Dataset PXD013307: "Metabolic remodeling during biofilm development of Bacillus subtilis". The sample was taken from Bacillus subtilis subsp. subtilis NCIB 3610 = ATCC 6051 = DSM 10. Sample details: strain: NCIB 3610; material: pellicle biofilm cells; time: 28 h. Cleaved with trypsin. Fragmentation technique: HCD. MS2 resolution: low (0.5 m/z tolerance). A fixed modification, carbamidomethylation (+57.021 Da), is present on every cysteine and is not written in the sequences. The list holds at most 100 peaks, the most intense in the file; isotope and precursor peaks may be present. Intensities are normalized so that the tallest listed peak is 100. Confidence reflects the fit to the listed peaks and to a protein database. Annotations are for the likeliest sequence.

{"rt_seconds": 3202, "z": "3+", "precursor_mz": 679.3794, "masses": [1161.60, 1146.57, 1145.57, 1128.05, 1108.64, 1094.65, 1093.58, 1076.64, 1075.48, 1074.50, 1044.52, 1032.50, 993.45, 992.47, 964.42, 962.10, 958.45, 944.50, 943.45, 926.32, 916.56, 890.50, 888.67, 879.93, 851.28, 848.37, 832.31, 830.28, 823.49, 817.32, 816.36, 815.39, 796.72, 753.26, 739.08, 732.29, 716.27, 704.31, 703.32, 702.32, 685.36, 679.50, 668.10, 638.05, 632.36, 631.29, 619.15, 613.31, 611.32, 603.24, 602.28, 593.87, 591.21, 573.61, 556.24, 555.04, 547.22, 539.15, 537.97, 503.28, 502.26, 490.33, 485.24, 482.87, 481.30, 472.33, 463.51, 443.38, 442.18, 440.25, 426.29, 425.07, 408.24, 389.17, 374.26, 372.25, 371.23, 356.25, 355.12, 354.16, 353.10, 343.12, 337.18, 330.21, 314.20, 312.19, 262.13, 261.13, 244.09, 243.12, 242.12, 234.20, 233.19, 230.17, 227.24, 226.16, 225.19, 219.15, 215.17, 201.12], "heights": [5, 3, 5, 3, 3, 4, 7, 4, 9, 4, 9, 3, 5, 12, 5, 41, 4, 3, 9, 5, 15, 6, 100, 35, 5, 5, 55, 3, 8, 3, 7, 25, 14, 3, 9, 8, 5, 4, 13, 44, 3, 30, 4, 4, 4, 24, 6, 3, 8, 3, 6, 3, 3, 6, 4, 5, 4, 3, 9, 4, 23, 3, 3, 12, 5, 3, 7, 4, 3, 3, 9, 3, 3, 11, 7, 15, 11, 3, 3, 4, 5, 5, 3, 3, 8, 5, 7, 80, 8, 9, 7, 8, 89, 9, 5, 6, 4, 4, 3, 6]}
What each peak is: y3 at 389.17; y4 at 502.26; y5 at 631.29; y6 at 702.32; y7 at 815.39; y8 at 943.45; y8 2+ at 472.33; y9 at 1044.52; y12 2+ at 739.08; y13 2+ at 796.72; y14 2+ at 832.31; y16 2+ at 962.10; b3 at 374.26; b8 at 992.47; b9 at 1093.58; b9 2+ at 547.22; b10 2+ at 611.32; y3-H2O at 371.23; y4-NH3 at 485.24; y5-H2O at 613.31; y6-NH3 at 685.36; b9-H2O at 1075.48; a2 at 233.19; b2-H2O or y2-H2O at 243.12; y2 or b2 at 261.13; y15 2+ or b15 2+ at 888.67; y4 M+1 at 503.28; y5 M+1 at 632.36; y7 M+1 at 816.36; y8 M+1 at 944.50; b8 M+1 at 993.45; b9-H2O M+1 at 1076.64; b9 M+1 at 1094.65
Call: LFLADRYITQLAELQNK
Probability: 99%
Chemical formula: C93H150N24O27; Cleavages seen: 11 of 16; Protein: 3-oxo-glucose-6-phosphate:glutamate aminotransferase (ntdA, O07566); Neutral mass: 2035.116 Da